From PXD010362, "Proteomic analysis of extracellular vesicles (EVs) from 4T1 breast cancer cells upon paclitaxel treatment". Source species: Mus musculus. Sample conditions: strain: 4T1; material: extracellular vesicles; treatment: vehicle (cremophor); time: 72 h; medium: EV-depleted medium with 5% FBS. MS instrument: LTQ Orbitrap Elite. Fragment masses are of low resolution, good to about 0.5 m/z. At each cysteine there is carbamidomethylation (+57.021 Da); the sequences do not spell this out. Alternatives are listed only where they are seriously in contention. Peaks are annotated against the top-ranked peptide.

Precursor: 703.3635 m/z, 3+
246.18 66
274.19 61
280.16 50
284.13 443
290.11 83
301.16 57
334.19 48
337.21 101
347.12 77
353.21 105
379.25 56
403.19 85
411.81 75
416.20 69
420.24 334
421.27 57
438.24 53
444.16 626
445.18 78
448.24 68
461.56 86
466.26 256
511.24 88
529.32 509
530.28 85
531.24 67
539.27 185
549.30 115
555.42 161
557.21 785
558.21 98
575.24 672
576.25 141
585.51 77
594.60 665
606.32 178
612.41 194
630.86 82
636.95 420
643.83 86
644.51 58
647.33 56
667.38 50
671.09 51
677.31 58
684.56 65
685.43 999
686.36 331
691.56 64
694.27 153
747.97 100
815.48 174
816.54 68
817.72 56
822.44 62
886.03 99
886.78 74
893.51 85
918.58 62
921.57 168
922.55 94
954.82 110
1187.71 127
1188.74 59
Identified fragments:
ion	m/z
y4^2	290.11
y7	921.57
y7^2	461.56
b3	420.24
b9	1187.71
b9^2	594.60
y14-H3PO4^2	886.78
b7-H3PO4^2	438.24
b9-H2O^2	585.51
b15-H3PO4^2	918.58
b3 M+1	421.27
y7 M+1	922.55
b9 M+1	1188.74
First choice: (+42.01)-VPT(+79.97)LHFRLTTKIQM(+15.99)ER
Reliability: 55%
Could also be: (+42.01)-VPTLHFRLT(+79.97)TKIQM(+15.99)ER (confidence 40%)
The doubt is over which residue is modified.